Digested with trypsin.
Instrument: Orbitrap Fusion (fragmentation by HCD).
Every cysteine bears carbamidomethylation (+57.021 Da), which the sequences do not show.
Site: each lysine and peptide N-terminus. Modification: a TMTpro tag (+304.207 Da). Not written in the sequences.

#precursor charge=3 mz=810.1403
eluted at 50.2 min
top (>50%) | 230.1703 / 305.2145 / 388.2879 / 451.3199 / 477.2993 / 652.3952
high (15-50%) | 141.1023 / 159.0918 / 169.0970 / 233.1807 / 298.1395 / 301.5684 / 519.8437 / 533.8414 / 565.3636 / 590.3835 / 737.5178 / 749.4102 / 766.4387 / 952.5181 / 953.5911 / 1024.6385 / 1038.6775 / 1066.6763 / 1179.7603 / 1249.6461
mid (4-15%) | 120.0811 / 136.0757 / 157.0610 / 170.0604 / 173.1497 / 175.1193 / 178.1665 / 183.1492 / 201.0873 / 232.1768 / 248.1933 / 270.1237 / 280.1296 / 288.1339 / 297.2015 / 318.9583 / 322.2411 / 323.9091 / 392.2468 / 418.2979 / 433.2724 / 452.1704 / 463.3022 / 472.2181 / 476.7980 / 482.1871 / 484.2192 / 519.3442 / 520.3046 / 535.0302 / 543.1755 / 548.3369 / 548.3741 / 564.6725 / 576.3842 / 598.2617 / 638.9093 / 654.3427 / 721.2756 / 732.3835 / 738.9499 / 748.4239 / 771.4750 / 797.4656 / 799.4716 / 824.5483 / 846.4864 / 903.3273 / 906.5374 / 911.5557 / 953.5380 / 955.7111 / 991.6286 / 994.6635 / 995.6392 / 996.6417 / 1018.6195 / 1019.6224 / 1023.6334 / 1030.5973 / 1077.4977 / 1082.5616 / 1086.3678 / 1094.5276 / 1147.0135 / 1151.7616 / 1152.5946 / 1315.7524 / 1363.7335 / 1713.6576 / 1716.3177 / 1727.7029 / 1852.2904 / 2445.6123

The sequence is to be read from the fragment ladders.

The 3+ precursor at m/z 810.1403 corresponds to a neutral mass of 2427.399 Da.

y series | from C-terminus | start H2O + H+ (19.018):
y1 451.3199: +432.3021 = K(+304.21)
y2 565.3636: +114.0437 = N
y3 652.3952: +87.0316 = S
y4 766.4387: +114.0435 = N
y5 952.5181: +186.0794 = W
y7 1152.5946: +200.0765 = a gap consistent with A + E
y8 1249.6461: +97.0515 = P
Spacing between the final y ion and MH+: 1178.76 = a gap, left open

Reading from the N-terminal end, the b series starts at a proton (1.007):
b1 737.5178: +736.5105 = K(+304.21) with the terminal +304.21
b2 824.5483: +87.0305 = S
b3 953.5911: +129.0428 = E
b4 1066.6763: +113.0852 = L/I
b5 1179.7603: +113.0840 = L/I

That gives KSELLP(200.0765 Da)WNSNK; these steps do not settle the rest. L is written for L/I.

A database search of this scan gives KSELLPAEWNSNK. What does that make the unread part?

200.0765 = AE (calculated 200.080)
Total: 2427.394 Da calculated, 2427.399 Da from the precursor.

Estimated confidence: 99%
Marked peaks: 141.1023 (int(PA-CO)) | 159.0918 (immonium W) | 169.0970 (int(PA)) | 201.0873 (int(AE)) | 280.1296 (int(PAE-H2O)) | 298.1395 (int(PAE)) | 305.2145 (cleaved tag) | 451.3199 (y1) | 477.2993 (b3++) | 484.2192 (int(PAEW)) | 533.8414 (b4++) | 548.3369 (y2-NH3) | 565.3636 (y2) | 590.3835 (b5++) | 598.2617 (int(PAEWN)) | 638.9093 (b6++) | 652.3952 (y3) | 737.5178 (b1) | 738.9499 (b8++) | 748.4239 (y4-H2O) | 749.4102 (y4-NH3) | 766.4387 (y4) | 824.5483 (b2) | 952.5181 (y5) | 953.5911 (b3) | 1038.6775 (a4) | 1066.6763 (b4) | 1151.7616 (a5) | 1152.5946 (y7) | 1179.7603 (b5) | 1249.6461 (y8)